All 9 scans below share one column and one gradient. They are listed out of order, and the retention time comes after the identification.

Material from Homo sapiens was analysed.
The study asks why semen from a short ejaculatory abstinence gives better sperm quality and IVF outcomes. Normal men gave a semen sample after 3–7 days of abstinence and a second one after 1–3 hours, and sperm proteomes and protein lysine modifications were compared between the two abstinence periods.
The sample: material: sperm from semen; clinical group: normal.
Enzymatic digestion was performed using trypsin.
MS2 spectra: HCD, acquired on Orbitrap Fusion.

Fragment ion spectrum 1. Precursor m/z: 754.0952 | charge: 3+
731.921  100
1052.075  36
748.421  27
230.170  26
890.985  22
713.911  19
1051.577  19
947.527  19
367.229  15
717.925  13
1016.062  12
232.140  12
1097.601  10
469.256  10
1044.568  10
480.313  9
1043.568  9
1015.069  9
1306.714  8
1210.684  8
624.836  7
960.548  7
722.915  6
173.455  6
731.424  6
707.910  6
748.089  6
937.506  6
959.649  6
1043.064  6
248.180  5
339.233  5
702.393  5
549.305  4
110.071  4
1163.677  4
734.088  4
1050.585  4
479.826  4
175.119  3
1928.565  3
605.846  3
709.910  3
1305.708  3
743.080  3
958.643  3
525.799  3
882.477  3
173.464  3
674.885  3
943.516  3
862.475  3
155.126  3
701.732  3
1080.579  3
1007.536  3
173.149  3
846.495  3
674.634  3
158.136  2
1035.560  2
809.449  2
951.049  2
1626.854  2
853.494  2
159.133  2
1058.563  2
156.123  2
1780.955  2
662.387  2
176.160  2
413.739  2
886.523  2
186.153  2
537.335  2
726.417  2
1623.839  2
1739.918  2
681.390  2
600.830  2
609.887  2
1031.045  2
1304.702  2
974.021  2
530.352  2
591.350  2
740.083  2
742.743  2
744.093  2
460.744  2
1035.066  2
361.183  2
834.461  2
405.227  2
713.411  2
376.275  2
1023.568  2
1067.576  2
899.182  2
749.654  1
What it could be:
* (tmt)-HLGGSQQLLHNK(tmt)QEGR (confident, 99%)
Identified fragments: y1+ at 175.119, y2+ at 232.140, y3+ at 361.183, y5+ at 846.495, y6+ at 960.548, y7+ at 1097.601, y7++ at 549.305, y8+ at 1210.684, y8++ at 605.846, y9++ at 662.387, y10++ at 726.417, y13++ at 862.475, y14+ at 1780.955, y14++ at 890.985, y15++ at 947.527, b1+ at 367.229, b2+ at 480.313, b3+ at 537.335, b5+ at 681.390, b6+ at 809.449, b6++ at 405.227, b7+ at 937.506, b7++ at 469.256, b8+ at 1050.585, b8++ at 525.799, b9+ at 1163.677, b12++ at 886.523, b14++ at 1015.069, y6-NH3+ at 943.516, y7-NH3+ at 1080.579, y14-NH3++ at 882.477, b7-NH3++ at 460.744, b15-NH3++ at 1035.066, a1+ at 339.233, p-H2O+++ at 748.089, p-NH3+++ at 748.421, H immonium at 110.071, whole tag at 230.170, b15-NH3++ isotope at 1035.560
Recorded at 13.7 min

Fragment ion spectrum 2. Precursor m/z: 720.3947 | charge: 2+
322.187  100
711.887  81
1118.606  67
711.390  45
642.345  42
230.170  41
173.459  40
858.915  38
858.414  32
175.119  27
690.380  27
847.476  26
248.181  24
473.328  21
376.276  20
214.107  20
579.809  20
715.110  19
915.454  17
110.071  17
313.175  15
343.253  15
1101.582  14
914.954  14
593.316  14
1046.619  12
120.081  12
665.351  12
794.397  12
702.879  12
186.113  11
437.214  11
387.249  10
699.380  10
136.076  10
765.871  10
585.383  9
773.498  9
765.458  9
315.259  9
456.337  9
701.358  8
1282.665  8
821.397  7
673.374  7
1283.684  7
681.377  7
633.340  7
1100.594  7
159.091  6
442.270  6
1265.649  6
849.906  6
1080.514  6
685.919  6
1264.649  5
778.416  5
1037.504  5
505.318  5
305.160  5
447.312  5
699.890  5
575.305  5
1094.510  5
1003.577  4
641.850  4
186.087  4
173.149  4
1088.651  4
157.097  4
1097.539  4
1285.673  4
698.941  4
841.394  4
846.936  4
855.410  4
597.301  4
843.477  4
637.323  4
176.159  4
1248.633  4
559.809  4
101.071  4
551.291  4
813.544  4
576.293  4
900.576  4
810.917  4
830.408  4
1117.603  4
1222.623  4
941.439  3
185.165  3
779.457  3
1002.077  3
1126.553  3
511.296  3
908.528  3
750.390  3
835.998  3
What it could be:
* (tmt)-ILEFDRDFR (confident, 99%)
Identified fragments: y1+ at 175.119, y2+ at 322.187, y3+ at 437.214, y4+ at 593.316, y6+ at 855.410, y8+ at 1097.539, b1+ at 343.253, b2+ at 456.337, b3+ at 585.383, b5+ at 847.476, b6+ at 1003.577, b7+ at 1118.606, b7++ at 559.809, b8++ at 633.340, y2-NH3+ at 305.160, y4-H2O+ at 575.305, y4-NH3+ at 576.293, y8-NH3+ at 1080.514, b7-H2O+ at 1100.594, b7-NH3+ at 1101.582, b7-NH3++ at 551.291, b8-NH3+ at 1248.633, a1+ at 315.259, p-H2O++ at 711.390, p-NH3++ at 711.887, F immonium at 120.081, whole tag at 230.170
Recorded at 27.4 min

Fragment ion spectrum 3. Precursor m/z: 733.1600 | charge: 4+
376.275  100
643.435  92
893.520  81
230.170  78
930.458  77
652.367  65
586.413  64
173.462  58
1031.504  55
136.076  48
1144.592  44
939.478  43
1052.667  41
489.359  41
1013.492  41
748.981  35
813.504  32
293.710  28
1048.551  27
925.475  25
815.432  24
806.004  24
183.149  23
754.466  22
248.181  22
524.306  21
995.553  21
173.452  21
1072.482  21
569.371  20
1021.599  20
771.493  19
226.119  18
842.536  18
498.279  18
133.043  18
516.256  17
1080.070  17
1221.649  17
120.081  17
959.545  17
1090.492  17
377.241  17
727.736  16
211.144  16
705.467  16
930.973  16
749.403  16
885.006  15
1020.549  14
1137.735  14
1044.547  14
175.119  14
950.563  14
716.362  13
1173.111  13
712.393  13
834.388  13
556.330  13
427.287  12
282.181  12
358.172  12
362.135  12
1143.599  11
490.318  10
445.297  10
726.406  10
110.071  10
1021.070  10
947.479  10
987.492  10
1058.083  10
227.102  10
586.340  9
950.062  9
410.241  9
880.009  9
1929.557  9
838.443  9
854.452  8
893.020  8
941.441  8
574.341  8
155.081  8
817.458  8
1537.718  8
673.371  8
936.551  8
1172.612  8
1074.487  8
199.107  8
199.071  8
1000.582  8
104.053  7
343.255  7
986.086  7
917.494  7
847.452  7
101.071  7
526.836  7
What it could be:
* (tmt)-FFQYDTLC(cam)ESK(tmt)PLAQGPLK(tmt) (confident, 99%)
Identified fragments: y1+ at 376.275, y2+ at 489.359, y3+ at 586.413, y3++ at 293.710, y4+ at 643.435, y5+ at 771.493, y6+ at 842.536, y8+ at 1052.667, y8++ at 526.836, y9++ at 705.467, y10++ at 748.981, y11++ at 813.504, y12++ at 893.520, y13++ at 950.062, y14++ at 1000.582, b1+ at 377.241, b2+ at 524.306, b3+ at 652.367, b4+ at 815.432, b5+ at 930.458, b6+ at 1031.504, b7+ at 1144.592, b11++ at 939.478, b13++ at 1044.547, b14++ at 1080.070, b16++ at 1172.612, y5-NH3+ at 754.466, y12-NH3++ at 885.006, b6-H2O+ at 1013.492, b11-NH3++ at 930.973, int(GP) at 155.081, int(PL-CO) at 183.149, int(PL) at 211.144, int(PLA) at 282.181, int(PLAQ) at 410.241, int(SK(tmt)-H2O) at 427.287, int(SK(tmt)) at 445.297, int(ESK(tmt)-H2O) at 556.330, int(ESK(tmt)) at 574.341, Q immonium at 101.071, F immonium at 120.081, C(cam) immonium at 133.043, Y immonium at 136.076, whole tag at 230.170, y13++ isotope at 950.563, b16++ isotope at 1173.111
Recorded at 30.7 min

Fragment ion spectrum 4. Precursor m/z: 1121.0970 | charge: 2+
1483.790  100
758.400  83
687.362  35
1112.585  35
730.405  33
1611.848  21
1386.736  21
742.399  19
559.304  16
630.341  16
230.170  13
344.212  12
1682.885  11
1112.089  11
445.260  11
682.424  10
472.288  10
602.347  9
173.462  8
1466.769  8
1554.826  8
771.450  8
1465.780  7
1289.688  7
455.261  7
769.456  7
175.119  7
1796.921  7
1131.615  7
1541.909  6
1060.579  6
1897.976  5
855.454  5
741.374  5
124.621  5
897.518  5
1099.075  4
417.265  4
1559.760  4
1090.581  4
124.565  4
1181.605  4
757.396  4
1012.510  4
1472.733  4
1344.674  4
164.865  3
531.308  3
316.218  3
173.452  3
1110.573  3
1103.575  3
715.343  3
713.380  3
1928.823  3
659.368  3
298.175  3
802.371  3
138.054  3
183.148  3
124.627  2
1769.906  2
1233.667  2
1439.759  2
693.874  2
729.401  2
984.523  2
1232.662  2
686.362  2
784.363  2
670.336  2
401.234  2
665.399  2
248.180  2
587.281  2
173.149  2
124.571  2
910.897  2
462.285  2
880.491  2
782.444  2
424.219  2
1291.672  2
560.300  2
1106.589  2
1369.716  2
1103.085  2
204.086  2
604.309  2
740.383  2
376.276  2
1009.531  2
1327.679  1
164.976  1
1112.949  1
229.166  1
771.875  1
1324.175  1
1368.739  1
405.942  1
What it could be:
* (tmt)-NTNAGAPPGTAYQSPLPLSR (confident, 99%)
Identified fragments: y1+ at 175.119, y4+ at 472.288, y6+ at 682.424, y7+ at 769.456, y8+ at 897.518, y9+ at 1060.579, y10+ at 1131.615, y11+ at 1232.662, y12+ at 1289.688, y13+ at 1386.736, y13++ at 693.874, y14+ at 1483.790, y14++ at 742.399, y15+ at 1554.826, y16+ at 1611.848, y17+ at 1682.885, y18+ at 1796.921, y19+ at 1897.976, b1+ at 344.212, b2+ at 445.260, b3+ at 559.304, b4+ at 630.341, b5+ at 687.362, b6+ at 758.400, b7+ at 855.454, b9+ at 1009.531, b10+ at 1110.573, b11+ at 1181.605, b12+ at 1344.674, b13+ at 1472.733, b14+ at 1559.760, b16+ at 1769.906, y4-NH3+ at 455.261, y6-NH3+ at 665.399, y8-NH3+ at 880.491, y13-H2O+ at 1368.739, y13-NH3+ at 1369.716, y14-H2O+ at 1465.780, y14-NH3+ at 1466.769, b5-NH3+ at 670.336, b6-H2O+ at 740.383, b6-NH3+ at 741.374, a1+ at 316.218, a2+ at 417.265, a3+ at 531.308, a4+ at 602.347, a5+ at 659.368, a6+ at 730.405, p-H2O++ at 1112.089, p-NH3++ at 1112.585, int(SPL) at 298.175, int(PPGTA) at 424.219, int(PPGTAY) at 587.281, whole tag at 230.170, y11+ isotope at 1233.667
Recorded at 22.6 min

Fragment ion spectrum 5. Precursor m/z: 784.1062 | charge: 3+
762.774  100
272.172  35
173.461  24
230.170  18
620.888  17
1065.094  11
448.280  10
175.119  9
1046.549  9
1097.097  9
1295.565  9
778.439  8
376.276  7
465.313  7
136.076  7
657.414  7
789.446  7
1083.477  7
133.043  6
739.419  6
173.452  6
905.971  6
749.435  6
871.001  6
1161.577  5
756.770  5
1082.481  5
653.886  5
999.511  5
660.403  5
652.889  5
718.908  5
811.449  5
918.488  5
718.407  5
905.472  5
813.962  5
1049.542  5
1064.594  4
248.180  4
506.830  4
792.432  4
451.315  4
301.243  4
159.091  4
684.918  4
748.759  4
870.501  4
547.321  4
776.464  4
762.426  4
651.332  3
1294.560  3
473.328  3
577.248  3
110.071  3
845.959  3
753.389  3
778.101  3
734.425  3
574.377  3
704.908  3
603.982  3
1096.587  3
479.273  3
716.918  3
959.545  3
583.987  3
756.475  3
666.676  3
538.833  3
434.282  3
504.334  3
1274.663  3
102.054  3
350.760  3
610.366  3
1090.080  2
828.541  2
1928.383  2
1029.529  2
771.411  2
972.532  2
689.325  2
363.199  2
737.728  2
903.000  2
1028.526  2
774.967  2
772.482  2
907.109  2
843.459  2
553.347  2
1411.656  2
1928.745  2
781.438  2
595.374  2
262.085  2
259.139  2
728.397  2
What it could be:
* (tmt)-LK(tmt)TQM(ox)LDQEELLASTR (confident, 99%)
Identified fragments: y1+ at 175.119, y3+ at 363.199, y5+ at 547.321, y6+ at 660.403, y7+ at 789.446, y8+ at 918.488, y9+ at 1046.549, y10+ at 1161.577, y11+ at 1274.663, b2++ at 350.760, b4++ at 465.313, b5++ at 538.833, b6++ at 595.374, b7++ at 652.889, b8++ at 716.918, b9++ at 781.438, b10++ at 845.959, y2-NH3+ at 259.139, y9-NH3+ at 1029.529, p-CH4SO+++ at 762.774, p-H2O+++ at 778.101, p-NH3+++ at 778.439, E immonium at 102.054, whole tag at 230.170
Recorded at 23.5 min

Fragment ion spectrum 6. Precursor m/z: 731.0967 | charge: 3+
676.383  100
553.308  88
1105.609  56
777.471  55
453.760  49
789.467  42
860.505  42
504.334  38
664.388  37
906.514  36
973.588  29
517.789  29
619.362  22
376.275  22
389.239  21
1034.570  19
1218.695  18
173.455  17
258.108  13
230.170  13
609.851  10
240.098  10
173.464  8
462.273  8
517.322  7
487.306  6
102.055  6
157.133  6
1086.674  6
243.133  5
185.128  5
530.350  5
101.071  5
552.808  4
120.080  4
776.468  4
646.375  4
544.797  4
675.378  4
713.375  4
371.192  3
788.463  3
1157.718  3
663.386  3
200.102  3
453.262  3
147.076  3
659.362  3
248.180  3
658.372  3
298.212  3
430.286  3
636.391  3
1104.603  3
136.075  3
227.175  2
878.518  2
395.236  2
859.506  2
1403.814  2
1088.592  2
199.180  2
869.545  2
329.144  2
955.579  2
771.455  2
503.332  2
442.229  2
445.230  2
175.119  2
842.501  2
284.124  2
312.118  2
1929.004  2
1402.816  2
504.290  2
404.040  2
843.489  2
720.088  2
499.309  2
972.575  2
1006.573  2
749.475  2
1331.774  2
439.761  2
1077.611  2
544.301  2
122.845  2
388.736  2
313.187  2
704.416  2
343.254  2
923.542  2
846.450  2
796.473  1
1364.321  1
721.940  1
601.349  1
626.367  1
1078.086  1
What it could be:
* (tmt)-SLSFLEQAIIALGDQK(tmt) (confident, 98%)
Identified fragments: y1+ at 376.275, y2+ at 504.334, y3+ at 619.362, y4+ at 676.383, y5+ at 789.467, y5++ at 395.236, y6+ at 860.505, y7+ at 973.588, y8+ at 1086.674, y9+ at 1157.718, b2+ at 430.286, b3+ at 517.322, b4+ at 664.388, b5+ at 777.471, b6+ at 906.514, b7+ at 1034.570, b8+ at 1105.609, b9+ at 1218.695, b10+ at 1331.774, b11+ at 1402.816, y3-H2O+ at 601.349, y4-H2O+ at 658.372, y4-NH3+ at 659.362, y5-H2O+ at 771.455, y6-H2O+ at 842.501, y7-H2O+ at 955.579, b3-H2O+ at 499.309, b4-H2O+ at 646.375, b8-NH3+ at 1088.592, a4+ at 636.391, a5+ at 749.475, a6+ at 878.518, a7+ at 1006.573, a8+ at 1077.611, int(AI-CO) at 157.133, int(AI) at 185.128, int(II-CO) at 199.180, int(QA) at 200.102, int(II) at 227.175, int(EQ-H2O) at 240.098, int(LE) at 243.133, int(EQ) at 258.108, int(AII) at 298.212, int(QAI) at 313.187, int(EQA) at 329.144, int(LEQ) at 371.192, int(LEQA) at 442.229, Q immonium at 101.071, E immonium at 102.055, F immonium at 120.080, whole tag at 230.170, b11+ isotope at 1403.814
Recorded at 38.4 min

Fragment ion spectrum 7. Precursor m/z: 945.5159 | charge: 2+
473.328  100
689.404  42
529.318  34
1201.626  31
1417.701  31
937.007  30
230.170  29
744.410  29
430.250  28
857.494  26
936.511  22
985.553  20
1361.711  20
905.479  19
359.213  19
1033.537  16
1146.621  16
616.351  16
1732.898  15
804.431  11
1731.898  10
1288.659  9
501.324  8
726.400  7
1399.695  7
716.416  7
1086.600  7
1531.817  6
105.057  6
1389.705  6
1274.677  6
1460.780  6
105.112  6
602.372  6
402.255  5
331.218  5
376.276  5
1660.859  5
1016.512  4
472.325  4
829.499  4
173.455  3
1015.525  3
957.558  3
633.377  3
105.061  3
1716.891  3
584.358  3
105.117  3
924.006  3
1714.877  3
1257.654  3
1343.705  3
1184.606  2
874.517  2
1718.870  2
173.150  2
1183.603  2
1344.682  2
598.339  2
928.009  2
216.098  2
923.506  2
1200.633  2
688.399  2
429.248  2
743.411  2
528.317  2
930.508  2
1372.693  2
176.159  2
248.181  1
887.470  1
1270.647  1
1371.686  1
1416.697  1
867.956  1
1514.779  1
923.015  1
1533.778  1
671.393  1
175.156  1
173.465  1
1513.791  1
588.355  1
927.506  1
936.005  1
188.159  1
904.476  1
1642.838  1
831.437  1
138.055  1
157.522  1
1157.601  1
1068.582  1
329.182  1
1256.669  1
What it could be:
* (tmt)-EAVSQLQTDSEPK(tmt) (confident, 99%)
Identified fragments: y1+ at 376.276, y2+ at 473.328, y3+ at 602.372, y4+ at 689.404, y5+ at 804.431, y6+ at 905.479, y7+ at 1033.537, y8+ at 1146.621, y9+ at 1274.677, y10+ at 1361.711, y11+ at 1460.780, y12+ at 1531.817, b1+ at 359.213, b2+ at 430.250, b3+ at 529.318, b4+ at 616.351, b5+ at 744.410, b6+ at 857.494, b7+ at 985.553, b8+ at 1086.600, b9+ at 1201.626, b10+ at 1288.659, b11+ at 1417.701, y3-H2O+ at 584.358, y4-H2O+ at 671.393, y6-H2O+ at 887.470, y7-H2O+ at 1015.525, y7-NH3+ at 1016.512, y9-H2O+ at 1256.669, y9-NH3+ at 1257.654, y10-H2O+ at 1343.705, y10-NH3+ at 1344.682, b4-H2O+ at 598.339, b5-H2O+ at 726.400, b8-H2O+ at 1068.582, b9-NH3+ at 1184.606, b10-H2O+ at 1270.647, b11-H2O+ at 1399.695, a1+ at 331.218, a2+ at 402.255, a3+ at 501.324, a4+ at 588.355, a5+ at 716.416, a6+ at 829.499, a7+ at 957.558, a11+ at 1389.705, p-H2O++ at 936.511, p-NH3++ at 937.007, int(SQ) at 216.098, int(SQL) at 329.182, whole tag at 230.170
Recorded at 19.0 min

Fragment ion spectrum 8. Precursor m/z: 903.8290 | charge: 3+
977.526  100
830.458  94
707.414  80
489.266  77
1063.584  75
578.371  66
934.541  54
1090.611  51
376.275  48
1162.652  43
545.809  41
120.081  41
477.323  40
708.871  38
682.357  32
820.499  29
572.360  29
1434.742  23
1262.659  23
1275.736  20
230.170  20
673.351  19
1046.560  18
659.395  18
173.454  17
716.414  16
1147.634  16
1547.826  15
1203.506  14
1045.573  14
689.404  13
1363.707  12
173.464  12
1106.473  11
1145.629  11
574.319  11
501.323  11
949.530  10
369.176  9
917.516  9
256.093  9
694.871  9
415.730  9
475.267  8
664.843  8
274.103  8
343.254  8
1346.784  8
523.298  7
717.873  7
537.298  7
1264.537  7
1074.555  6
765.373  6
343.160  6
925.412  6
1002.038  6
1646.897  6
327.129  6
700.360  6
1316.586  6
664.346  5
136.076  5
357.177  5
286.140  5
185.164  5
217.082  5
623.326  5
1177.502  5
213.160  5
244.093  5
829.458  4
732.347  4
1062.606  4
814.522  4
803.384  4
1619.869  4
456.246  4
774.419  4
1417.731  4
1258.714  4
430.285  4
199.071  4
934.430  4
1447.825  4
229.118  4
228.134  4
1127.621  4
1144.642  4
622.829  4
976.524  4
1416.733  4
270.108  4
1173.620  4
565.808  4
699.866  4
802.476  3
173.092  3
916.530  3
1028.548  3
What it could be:
* (tmt)-LSAASGNFLGDTALVENLETTK(tmt) (confident, 99%)
Identified fragments: y1+ at 376.275, y2+ at 477.323, y3+ at 578.371, y4+ at 707.414, y5+ at 820.499, y6+ at 934.541, y7+ at 1063.584, y8+ at 1162.652, y9+ at 1275.736, y10+ at 1346.784, y11+ at 1447.825, y13+ at 1619.869, b1+ at 343.254, b2+ at 430.285, b3+ at 501.323, b4+ at 572.360, b5+ at 659.395, b6+ at 716.414, b7+ at 830.458, b8+ at 977.526, b9+ at 1090.611, b10+ at 1147.634, b11+ at 1262.659, b12+ at 1363.707, b13+ at 1434.742, b14+ at 1547.826, b15+ at 1646.897, y4-H2O+ at 689.404, y6-H2O+ at 916.530, y6-NH3+ at 917.516, y7-H2O+ at 1045.573, y7-NH3+ at 1046.560, y8-H2O+ at 1144.642, y8-NH3+ at 1145.629, y9-NH3+ at 1258.714, b13-H2O+ at 1416.733, a8+ at 949.530, int(TA) at 173.092, int(LV-CO) at 185.164, int(DT-H2O) at 199.071, int(LV) at 213.160, int(DT) at 217.082, int(NL) at 228.134, int(VE) at 229.118, int(EN) at 244.093, int(GDT-H2O) at 256.093, int(GDT) at 274.103, int(LGD) at 286.140, int(VEN) at 343.160, int(ENL) at 357.177, int(LVEN) at 456.246, F immonium at 120.081, whole tag at 230.170, b13-H2O+ isotope at 1417.731
Recorded at 33.8 min

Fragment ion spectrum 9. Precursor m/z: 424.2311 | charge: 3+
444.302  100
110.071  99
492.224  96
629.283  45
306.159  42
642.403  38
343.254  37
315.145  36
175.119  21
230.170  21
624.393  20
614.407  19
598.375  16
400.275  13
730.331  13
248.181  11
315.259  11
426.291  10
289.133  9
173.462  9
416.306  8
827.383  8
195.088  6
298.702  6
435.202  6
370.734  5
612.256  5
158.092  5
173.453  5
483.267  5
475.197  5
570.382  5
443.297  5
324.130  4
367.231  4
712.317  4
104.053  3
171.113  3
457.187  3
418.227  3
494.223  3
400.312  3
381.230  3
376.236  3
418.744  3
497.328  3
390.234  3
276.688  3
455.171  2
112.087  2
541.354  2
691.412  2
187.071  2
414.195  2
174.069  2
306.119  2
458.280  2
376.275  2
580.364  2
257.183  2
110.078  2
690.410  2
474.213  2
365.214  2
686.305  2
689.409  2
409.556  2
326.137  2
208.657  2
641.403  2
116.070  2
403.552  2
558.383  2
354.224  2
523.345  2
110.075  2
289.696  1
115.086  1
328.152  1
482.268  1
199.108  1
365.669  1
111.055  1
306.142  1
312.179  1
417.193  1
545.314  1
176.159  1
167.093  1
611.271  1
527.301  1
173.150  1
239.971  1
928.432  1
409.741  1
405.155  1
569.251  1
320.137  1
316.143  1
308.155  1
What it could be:
* (tmt)-LTPTHGEMR (confident, 99%)
Identified fragments: y1+ at 175.119, y2+ at 306.159, y3+ at 435.202, y4+ at 492.224, y5+ at 629.283, y5++ at 315.145, y6+ at 730.331, y6++ at 365.669, y7+ at 827.383, y7++ at 414.195, y8+ at 928.432, b1+ at 343.254, b2+ at 444.302, b3+ at 541.354, b4+ at 642.403, b5++ at 390.234, b6++ at 418.744, b7++ at 483.267, y1-NH3+ at 158.092, y2-NH3+ at 289.133, y3-H2O+ at 417.193, y4-H2O+ at 474.213, y4-NH3+ at 475.197, y5-H2O+ at 611.271, y5-NH3+ at 612.256, y5-H2O++ at 306.142, y6-H2O+ at 712.317, b2-H2O+ at 426.291, b3-H2O+ at 523.345, b4-H2O+ at 624.393, b5-H2O++ at 381.230, b6-H2O++ at 409.741, a1+ at 315.259, a2+ at 416.306, a4+ at 614.407, p-H2O+++ at 418.227, int(HG-CO) at 167.093, int(TP-CO) at 171.113, int(GE) at 187.071, int(HG) at 195.088, int(TP) at 199.108, int(HGE-H2O) at 306.119, int(HGE) at 324.130, int(HGEM) at 455.171, M immonium at 104.053, H immonium at 110.071, R-NH3 immonium at 112.087, whole tag at 230.170
Recorded at 12.5 min